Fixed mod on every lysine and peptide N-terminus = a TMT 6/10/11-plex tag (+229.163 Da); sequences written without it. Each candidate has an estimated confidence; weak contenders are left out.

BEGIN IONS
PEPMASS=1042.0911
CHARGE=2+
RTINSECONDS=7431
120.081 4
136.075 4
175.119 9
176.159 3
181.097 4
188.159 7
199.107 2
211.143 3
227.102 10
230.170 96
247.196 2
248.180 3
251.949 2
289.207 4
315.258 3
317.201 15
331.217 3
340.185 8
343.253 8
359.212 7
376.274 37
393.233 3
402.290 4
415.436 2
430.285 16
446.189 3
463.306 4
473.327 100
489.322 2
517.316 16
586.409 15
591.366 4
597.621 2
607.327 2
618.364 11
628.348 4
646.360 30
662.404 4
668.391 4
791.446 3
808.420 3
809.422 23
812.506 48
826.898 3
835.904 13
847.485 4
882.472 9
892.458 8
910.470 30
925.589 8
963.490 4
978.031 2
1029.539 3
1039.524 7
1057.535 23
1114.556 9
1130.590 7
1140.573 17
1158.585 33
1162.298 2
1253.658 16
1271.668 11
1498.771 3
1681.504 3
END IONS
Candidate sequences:
1. SLSEYTFTLPELPK (confidence 99%)
Mods: only the fixed ones | Theoretical neutral mass: 2082.1655 Da | Mass error: +1.1 ppm | Matched intensity: 83% | Cleavages seen: 12 of 13 | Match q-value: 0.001 | From protein: Klaroid, isoform D (koi, A1Z6Q0) | Protein positions: 373-386 | Neutral mass: 2082.168 Da
Peak labels:
120.081,imm(F)
136.075,imm(Y)
199.107,internal-PE-CO
211.143,internal-LP
227.102,internal-PE
230.170,tag ion
289.207,a1
317.201,b1
340.185,internal-LPE
376.274,y1
402.290,a2
430.285,b2
473.327,y2
489.322,a3
517.316,b3
586.409,y3
618.364,a4
628.348,b4-H2O
646.360,b4
809.422,b5
812.506,y5
882.472,a6
892.458,b6-H2O
910.470,b6
925.589,y6
1029.539,a7
1039.524,b7-H2O
1057.535,b7
1130.590,a8
1140.573,b8-H2O
1158.585,b8
1253.658,b9-H2O
1271.668,b9

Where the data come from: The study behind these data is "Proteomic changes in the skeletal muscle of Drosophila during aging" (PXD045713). Source species: Drosophila melanogaster. Experimental condition: run type: fraction series; strain: w1118; material: thorax (skeletal muscle), male; mixed conditions: age 1 week and 8 weeks; fraction: 1. The peptides come from proteins digested with trypsin. Run on Orbitrap Fusion, fragmented with HCD.